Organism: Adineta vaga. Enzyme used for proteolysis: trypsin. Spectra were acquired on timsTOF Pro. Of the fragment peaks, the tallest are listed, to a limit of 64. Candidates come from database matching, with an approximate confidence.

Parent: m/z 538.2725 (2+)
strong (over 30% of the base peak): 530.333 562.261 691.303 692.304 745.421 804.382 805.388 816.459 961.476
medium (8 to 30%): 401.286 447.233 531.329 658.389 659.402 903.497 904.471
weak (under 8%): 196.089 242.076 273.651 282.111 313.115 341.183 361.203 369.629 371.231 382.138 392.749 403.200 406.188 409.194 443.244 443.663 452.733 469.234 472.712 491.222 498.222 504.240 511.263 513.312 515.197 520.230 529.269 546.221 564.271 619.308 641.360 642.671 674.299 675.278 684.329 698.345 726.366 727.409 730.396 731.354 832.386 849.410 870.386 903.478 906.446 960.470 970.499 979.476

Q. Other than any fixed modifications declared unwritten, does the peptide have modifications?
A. No modification to report.

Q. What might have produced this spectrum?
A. DGSASQEILR - 99%

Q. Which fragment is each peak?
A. 745.421 -> y6; 816.459 -> y7; 530.333 -> y4; 658.389 -> y5; 903.497 -> y8; 401.286 -> y3; 513.312 -> y4-NH3; 242.076 -> b3-H2O; 641.360 -> y5-NH3; 546.221 -> b6; 529.269 -> p-H2O++; 313.115 -> b4-H2O; 443.244 -> y8-H2O++; 727.409 -> y6-H2O
Looks chimeric with: LGVIEDSANR, 2+, precursor 537.28. Ions: 447.233 -> y4; 562.261 -> y5; 691.303 -> y6; 804.382 -> y7; 960.470 -> y9